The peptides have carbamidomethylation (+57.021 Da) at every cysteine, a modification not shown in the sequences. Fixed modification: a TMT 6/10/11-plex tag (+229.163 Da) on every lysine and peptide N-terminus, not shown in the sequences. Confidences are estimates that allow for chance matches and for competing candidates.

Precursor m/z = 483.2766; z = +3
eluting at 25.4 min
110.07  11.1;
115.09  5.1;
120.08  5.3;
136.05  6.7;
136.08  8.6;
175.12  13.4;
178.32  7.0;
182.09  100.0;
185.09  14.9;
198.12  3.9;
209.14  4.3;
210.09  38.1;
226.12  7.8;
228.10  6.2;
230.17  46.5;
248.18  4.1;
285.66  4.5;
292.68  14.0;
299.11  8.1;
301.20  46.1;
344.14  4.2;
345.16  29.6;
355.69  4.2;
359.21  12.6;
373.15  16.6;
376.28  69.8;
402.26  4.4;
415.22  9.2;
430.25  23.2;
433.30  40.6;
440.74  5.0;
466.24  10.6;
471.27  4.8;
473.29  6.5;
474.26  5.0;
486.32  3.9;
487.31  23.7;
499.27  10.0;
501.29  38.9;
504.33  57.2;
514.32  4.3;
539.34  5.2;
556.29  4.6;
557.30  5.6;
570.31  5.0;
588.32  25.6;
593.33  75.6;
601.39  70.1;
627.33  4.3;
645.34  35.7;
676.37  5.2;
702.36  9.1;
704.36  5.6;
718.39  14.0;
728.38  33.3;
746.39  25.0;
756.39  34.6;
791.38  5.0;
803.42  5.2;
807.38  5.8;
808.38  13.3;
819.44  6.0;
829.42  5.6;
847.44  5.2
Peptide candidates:
1) EAASGTTPQK (confident)
Mods: only the fixed ones; Precursor error: -0.3 ppm; Explained intensity: 51%; Source protein: Treacle protein (TCOF1, Q13428); Organism: Homo sapiens; Neutral mass: 1446.808 Da; Order not shown by the fragments: none
Assigned peaks: 198.12 int. PQ-CO, 226.12 int. PQ, 230.17 cleaved tag, 292.68 y(3)-NH3++, 301.20 y(3)++, 359.21 b(1), 376.28 y(1), 402.26 a(2), 430.25 b(2), 473.29 a(3), 486.32 y(2)-H2O, 487.31 y(2)-NH3, 501.29 b(3), 504.33 y(2), 570.31 b(4)-H2O, 588.32 b(4), 601.39 y(3), 627.33 b(5)-H2O, 645.34 b(5), 718.39 a(6), 728.38 b(6)-H2O, 746.39 b(6), 819.44 a(7), 829.42 b(7)-H2O, 847.44 b(7)

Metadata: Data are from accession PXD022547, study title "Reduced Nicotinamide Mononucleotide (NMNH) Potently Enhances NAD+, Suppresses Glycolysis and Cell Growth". Origin (species): Homo sapiens. The proteins underwent trypsin digestion. Fragmentation was carried out by HCD, with Orbitrap Fusion Lumos as the instrument.